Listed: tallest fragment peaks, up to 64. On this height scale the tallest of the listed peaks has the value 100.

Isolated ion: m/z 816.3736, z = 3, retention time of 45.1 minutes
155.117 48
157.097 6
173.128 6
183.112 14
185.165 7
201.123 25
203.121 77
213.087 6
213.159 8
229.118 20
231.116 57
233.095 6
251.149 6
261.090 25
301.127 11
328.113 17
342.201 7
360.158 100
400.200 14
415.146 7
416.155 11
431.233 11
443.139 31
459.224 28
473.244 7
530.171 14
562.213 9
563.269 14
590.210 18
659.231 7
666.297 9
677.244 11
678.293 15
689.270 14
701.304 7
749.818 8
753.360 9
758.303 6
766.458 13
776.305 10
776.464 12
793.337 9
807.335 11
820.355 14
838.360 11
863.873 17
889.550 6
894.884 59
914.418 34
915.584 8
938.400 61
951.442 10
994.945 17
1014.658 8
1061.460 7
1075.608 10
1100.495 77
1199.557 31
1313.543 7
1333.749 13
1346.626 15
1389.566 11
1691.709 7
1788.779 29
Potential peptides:
1. VMEVISPDDDFVWVHDYHLM [0.99]
Monoisotopic mass: 2446.0974 Da | Precursor error: +0.7 ppm | Matched intensity: 73% | Cleavages seen: 13 of 19 | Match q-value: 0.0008 | From protein: Alpha,alpha-trehalose-phosphate synthase [UDP-forming] 5 (TPS5, O23617) | Protein's organism: Arabidopsis thaliana | Termini: one end was not made by the enzyme
Explained peaks:
ion	m/z
int IS-CO	173.128
int IS-H2O	183.112
int VI-CO	185.165
int IS	201.123
a2	203.121
int PD	213.087
int VI	213.159
int EV	229.118
b2	231.116
int ME-CO	233.095
int HL	251.149
int ME	261.090
int YH	301.127
int PDD	328.113
int EVI	342.201
b3	360.158
y3	400.200
int SPDD	415.146
int HDY	416.155
a4	431.233
int PDDD	443.139
b4	459.224
int MEVI	473.244
y4	563.269
int PDDDF	590.210
y5	678.293
y14++	894.884
y7	914.418
y15++	938.400
y16++	994.945
y8	1100.495
y9	1199.557
y10	1346.626
y13	1691.709
y14	1788.779

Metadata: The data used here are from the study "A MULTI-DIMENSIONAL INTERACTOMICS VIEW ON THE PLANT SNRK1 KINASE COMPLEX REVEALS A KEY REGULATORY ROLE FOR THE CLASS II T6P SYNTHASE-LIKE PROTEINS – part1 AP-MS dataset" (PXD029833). Taxonomy: Arabidopsis thaliana. Protease: trypsin.